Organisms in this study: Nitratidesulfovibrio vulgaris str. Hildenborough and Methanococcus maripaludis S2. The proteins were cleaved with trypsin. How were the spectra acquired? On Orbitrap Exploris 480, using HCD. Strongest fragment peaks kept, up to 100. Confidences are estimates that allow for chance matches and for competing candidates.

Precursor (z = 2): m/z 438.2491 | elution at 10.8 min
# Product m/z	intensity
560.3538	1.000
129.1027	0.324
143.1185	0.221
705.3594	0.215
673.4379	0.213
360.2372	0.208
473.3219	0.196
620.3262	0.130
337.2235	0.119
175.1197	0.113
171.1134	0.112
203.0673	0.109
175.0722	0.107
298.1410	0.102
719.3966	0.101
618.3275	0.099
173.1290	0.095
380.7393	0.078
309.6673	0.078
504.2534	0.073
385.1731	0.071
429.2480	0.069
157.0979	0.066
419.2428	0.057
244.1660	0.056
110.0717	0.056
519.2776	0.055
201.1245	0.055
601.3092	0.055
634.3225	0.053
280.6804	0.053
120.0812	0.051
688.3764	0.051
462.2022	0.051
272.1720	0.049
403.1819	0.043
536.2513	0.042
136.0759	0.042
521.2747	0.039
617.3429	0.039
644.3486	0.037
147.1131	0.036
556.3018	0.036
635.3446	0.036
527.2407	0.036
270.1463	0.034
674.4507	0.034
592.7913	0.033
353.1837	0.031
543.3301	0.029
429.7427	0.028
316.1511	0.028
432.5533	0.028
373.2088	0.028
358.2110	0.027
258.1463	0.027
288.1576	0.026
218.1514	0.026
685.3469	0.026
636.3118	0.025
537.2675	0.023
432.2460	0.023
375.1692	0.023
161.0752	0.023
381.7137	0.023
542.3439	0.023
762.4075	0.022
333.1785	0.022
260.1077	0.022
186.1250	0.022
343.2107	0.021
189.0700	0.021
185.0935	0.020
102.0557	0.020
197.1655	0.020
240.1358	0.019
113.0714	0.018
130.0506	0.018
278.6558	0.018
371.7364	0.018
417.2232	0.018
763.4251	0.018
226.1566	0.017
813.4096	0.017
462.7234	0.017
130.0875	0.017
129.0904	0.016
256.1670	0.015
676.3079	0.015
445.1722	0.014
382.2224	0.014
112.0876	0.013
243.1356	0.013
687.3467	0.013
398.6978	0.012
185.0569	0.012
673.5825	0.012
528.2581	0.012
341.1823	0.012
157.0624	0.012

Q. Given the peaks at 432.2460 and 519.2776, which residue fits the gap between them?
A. The interval measures 87.0316 and matches serine (S), residue mass 87.0320.

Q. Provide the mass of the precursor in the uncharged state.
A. Mass (neutral) 874.484 Da, computed as (m/z − 1.00728) × 2.

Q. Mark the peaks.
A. a(2) (129.1027) | y(1)-17 (130.0875) | y(1) (147.1131) | b(2) (157.0979) | y(2)-17 (201.1245) | y(2) (218.1514) | b(3) (256.1670) | y(3)-17 (316.1511) | y(3) (333.1785) | precursor-18^2 (429.2480) | y(4) (432.2460) | y(5) (519.2776) | y(6) (620.3262) | y(7) (719.3966)

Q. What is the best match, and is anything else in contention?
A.
1) GVVTSVDAK (almost certain, 99%)
Probably mixed in: GMALSGGQR (2+, m/z 438.72): y(1) (175.1197) | b(2) (189.0700) | b(3) (260.1077) | y(4) (417.2232) | y(5) (504.2534) | y(6) (617.3429) | y(7) (688.3764)